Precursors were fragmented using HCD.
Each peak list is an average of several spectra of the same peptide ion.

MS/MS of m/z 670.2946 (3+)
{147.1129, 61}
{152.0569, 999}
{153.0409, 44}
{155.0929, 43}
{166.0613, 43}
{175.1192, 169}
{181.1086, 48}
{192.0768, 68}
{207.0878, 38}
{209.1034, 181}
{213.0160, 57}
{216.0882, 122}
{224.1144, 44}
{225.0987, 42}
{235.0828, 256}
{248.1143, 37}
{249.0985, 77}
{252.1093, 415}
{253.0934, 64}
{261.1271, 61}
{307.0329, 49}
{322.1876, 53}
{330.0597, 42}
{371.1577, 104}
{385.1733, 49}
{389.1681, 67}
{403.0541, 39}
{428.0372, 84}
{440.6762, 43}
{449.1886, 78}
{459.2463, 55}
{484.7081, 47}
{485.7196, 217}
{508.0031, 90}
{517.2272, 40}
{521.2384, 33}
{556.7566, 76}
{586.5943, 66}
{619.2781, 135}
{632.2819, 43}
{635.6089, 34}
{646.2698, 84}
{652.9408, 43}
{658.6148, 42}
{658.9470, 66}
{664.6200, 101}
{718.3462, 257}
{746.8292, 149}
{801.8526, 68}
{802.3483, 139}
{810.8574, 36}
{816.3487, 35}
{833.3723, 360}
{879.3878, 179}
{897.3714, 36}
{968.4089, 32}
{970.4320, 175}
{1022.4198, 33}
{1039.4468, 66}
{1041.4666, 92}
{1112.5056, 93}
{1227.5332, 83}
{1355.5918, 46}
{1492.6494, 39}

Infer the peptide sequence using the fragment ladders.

The precursor ion at m/z 670.2946 carries charge 3+, so its neutral mass is 2007.862 Da.

y ions in order from the C-terminus, measured from water plus a proton (19.018):
y1 175.1192: +156.1014 = R
y2 322.1876: +147.0684 = F
y3 459.2463: +137.0587 = H
y ion 619.2781: +160.0318 = possibly C + G (order not shown)
y ion 718.3462: +99.0681 = V
y ion 833.3723: +115.0261 = D
y ion 970.4320: +137.0597 = H
y ion 1041.4666: +71.0346 = A
y ion 1112.5056: +71.0390 = A
y ion 1227.5332: +115.0276 = D
y ion 1355.5918: +128.0586 = Q
y ion 1492.6494: +137.0576 = H
Delta (MH+ - last y): 516.22 = an unresolved gap

b ladder, starting at 1.007 for a proton, read from the N-terminus:
b2 252.1093: +251.1020 = possibly H + N (order not shown)
b3 389.1681: +137.0588 = H
b4 517.2272: +128.0591 = Q
b ion 897.3714: +380.1442 = an unresolved gap
b ion 968.4089: +71.0375 = A
b ion 1039.4468: +71.0379 = A

What the steps support is [251.1020 Da]HQHQDAAHDV[160.0318 Da]HFR; they leave the rest open.

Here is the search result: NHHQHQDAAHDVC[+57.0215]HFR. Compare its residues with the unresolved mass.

NH accounts for the 251.1020 gap (calc. 251.102).
C[+57.0215] accounts for the 160.0318 gap (calc. 160.031).
Calculated mass 2007.862 Da; observed 2007.862 Da.

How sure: 99%
Peak annotations: 175.1192 (y1), 181.1086 (internal AH-CO), 209.1034 (internal AH), 224.1144 (a2), 225.0987 (internal HD-CO), 235.0828 (b2-NH3), 252.1093 (b2), 253.0934 (internal HD), 322.1876 (y2), 371.1577 (b3-H2O), 389.1681 (b3), 440.6762 (b7-NH3++), 449.1886 (b7++), 459.2463 (y3), 484.7081 (b8++), 485.7196 (y7++), 517.2272 (b4), 521.2384 (y8++), 556.7566 (y9++), 586.5943 (y14+++), 619.2781 (y4), 632.2819 (y15+++), 646.2698 (b11++), 664.6200 (p-NH3+++), 718.3462 (y5), 746.8292 (y12++), 801.8526 (y13-H2O++), 802.3483 (y13-NH3++), 810.8574 (y13++), 816.3487 (y6-NH3), 833.3723 (y6), 879.3878 (y14++), 897.3714 (b7), 968.4089 (b8), 970.4320 (y7), 1022.4198 (b9-NH3), 1039.4468 (b9), 1041.4666 (y8), 1112.5056 (y9), 1227.5332 (y10), 1355.5918 (y11), 1492.6494 (y12)